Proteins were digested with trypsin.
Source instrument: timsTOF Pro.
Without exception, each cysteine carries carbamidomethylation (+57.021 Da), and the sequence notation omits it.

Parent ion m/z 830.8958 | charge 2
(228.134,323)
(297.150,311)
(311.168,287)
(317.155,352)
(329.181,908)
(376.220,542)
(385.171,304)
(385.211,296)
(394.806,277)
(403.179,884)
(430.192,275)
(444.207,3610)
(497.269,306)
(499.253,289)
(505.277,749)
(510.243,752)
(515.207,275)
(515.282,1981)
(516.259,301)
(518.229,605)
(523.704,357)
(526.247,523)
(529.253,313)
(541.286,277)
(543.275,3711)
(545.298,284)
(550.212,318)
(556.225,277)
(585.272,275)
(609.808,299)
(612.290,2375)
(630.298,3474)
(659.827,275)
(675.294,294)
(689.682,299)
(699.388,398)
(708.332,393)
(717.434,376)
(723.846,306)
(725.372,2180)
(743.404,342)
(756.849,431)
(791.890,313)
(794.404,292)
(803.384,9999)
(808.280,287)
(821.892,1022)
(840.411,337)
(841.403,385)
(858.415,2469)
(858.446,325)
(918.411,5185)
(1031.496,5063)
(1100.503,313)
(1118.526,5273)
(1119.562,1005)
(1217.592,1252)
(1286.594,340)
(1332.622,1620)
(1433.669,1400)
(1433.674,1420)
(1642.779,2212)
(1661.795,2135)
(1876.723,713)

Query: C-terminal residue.
Residue: lysine (K).

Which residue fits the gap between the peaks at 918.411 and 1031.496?
A residue mass of 113.084, that of leucine or isoleucine (L/I), matches the observed gap of 113.085.

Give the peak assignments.
376.220 = y3, 803.384 = y7, 918.411 = y8, 1031.496 = y9, 516.259 = y9 2+, 1118.526 = y10, 1217.592 = y11, 1332.622 = y12, 1433.674 = y13, 228.134 = b2, 329.181 = b3, 444.207 = b4, 543.275 = b5, 630.298 = b6, 743.404 = b7, 858.415 = b8, 1100.503 = y10-H2O, 708.332 = y13-H2O 2+, 311.168 = b3-H2O, 526.247 = b5-NH3, 612.290 = b6-H2O, 725.372 = b7-H2O, 840.411 = b8-H2O, 841.403 = b8-NH3, 515.282 = a5, 821.892 = p-H2O 2+, 403.179 = internal-TDVS

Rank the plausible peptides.
NITDVSLDPSDQQTK [near certain, 99%]

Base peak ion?
The ion y7 gives the peak at m/z 803.384; it corresponds to the last 7 residues (PSDQQTK), charge 1+.

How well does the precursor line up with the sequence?
The theoretical value, m/z 830.9049, yields a relative error of -10.9 ppm.

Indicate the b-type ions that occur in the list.
b2, b3, b4, b5, b6, b7 and b8.